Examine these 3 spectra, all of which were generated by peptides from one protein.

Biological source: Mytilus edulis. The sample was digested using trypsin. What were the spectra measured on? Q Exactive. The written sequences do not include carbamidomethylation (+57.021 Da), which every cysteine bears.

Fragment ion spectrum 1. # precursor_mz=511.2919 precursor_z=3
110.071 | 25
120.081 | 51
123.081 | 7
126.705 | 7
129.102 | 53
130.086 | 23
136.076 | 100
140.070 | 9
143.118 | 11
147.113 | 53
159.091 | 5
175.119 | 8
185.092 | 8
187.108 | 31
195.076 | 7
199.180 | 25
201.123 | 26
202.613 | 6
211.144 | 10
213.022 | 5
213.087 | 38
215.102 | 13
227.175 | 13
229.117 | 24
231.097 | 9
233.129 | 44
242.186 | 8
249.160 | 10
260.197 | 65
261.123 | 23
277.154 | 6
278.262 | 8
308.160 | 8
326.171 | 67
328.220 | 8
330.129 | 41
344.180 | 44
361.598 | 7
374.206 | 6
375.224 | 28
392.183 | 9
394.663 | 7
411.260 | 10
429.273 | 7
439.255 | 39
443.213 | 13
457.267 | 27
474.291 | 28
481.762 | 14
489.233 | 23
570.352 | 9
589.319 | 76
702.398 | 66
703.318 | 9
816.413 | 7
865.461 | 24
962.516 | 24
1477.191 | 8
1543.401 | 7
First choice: ETLILPYLDVDLK [0.99]
Fragment assignments:
imm(Y)	136.076
y5	589.319
b3-18	326.171
y6	702.398
y2	260.197
y1-18	129.102
y1	147.113
b3	344.180
int PY-28	233.129
int DVD	330.129
b4-18	439.255
b2-18	213.087
int DV-28	187.108
y3	375.224
y4	474.291
b4	457.267
int LD-28	201.123
int LI-28	199.180
int LD	229.117
y8	962.516
y7	865.461
y1-17	130.086
int PYLD	489.233
int PY	261.123
y8(2+)	481.762
int LDVD	443.213
int DV	215.102
int LI	227.175
int LP	211.144
int YL-28	249.160
int YLD	392.183
b5	570.352
b2	231.097
y2-18	242.186
int TLI	328.220
a4	429.273
int YL	277.154
int LPY	374.206

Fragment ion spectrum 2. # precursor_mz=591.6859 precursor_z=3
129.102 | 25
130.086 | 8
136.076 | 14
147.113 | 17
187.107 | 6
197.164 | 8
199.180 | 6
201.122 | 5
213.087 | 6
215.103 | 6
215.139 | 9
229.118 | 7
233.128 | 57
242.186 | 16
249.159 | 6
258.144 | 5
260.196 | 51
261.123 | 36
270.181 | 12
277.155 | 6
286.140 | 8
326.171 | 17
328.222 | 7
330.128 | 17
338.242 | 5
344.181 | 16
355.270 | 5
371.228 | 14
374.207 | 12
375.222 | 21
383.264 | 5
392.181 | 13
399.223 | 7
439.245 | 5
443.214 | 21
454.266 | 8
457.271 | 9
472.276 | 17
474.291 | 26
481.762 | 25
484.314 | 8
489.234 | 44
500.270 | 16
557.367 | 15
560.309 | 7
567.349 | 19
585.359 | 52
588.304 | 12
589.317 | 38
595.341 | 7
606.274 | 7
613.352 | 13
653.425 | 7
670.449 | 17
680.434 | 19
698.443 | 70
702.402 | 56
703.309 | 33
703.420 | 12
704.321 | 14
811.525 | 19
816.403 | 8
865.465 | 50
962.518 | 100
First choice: IKETLILPYLDVDLK [0.99]
Fragment assignments:
y8	962.518
b6	698.443
int PY-28	233.128
y6	702.402
b5	585.359
y2	260.196
y7	865.465
int PYLD	489.234
y5	589.317
int PY	261.123
y4	474.291
y1-18	129.102
y8(2+)	481.762
int LDVD	443.214
y3	375.222
b7	811.525
b6-18	680.434
b5-18	567.349
a6	670.449
int DVD	330.128
y1	147.113
b4	472.276
int ETL-18	326.171
int ETL	344.181
b2	242.186
a5	557.367
imm(Y)	136.076
b3	371.228
int YLD	392.181
int LPY	374.207
int PYLDV	588.304
int TL	215.139
b4-18	454.266
y1-17	130.086
int LD	229.118
int TLI	328.222
int DV	215.103
int YL-28	249.159
int YL	277.155
int DV-28	187.107
int KE	258.144
int LD-28	201.122

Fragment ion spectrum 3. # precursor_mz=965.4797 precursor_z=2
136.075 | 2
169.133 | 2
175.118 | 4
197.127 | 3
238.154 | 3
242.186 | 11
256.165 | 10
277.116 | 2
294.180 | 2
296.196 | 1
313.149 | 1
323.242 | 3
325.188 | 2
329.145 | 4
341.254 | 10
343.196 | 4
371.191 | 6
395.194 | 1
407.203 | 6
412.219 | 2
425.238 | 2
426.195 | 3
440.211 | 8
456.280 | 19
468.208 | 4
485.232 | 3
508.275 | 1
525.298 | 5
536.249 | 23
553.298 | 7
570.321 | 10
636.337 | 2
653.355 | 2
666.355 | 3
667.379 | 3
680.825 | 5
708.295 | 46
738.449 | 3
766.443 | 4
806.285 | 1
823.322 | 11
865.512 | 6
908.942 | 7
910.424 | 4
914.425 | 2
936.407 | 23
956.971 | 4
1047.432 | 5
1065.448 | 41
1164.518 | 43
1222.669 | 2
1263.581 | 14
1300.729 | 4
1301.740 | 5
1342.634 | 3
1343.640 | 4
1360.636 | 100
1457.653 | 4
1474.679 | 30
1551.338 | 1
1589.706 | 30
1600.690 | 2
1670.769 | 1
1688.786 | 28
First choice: IKVDNPVVELDGDEMTR [0.99]
Fragment assignments:
y12	1360.636
y6	708.295
y10	1164.518
y9	1065.448
y14	1589.706
y13	1474.679
y15	1688.786
y8	936.407
y4	536.249
b4	456.280
y11	1263.581
y7	823.322
b2	242.186
b3	341.254
b5	570.321
b5-17	553.298
y16(2+)	908.942
y3	407.203
b8	865.512
y9-18	1047.432
y12(2+)	680.825
b7	766.443
int KVD	343.196
y1	175.118
y12-18+i	1343.640
int VDN	329.145
prec-17(2+)	956.971
y13-17	1457.653
y12-18	1342.634
b6	667.379
b3-18	323.242
int VDNP	426.195
int PV	197.127
a7	738.449
int PV-28	169.133
b11	1222.669
int PVVE	425.238
y15-18	1670.769
int PVV	296.196

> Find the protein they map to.
Isocitrate dehydrogenase [NADP] (MEDL_67662, A0A8S3VHW6).

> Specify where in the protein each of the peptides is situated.
IKVDNPVVELDGDEMTR (42-58), IKETLILPYLDVDLK (64-78), ETLILPYLDVDLK (66-78).

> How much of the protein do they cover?
32 of 448 residues (7%).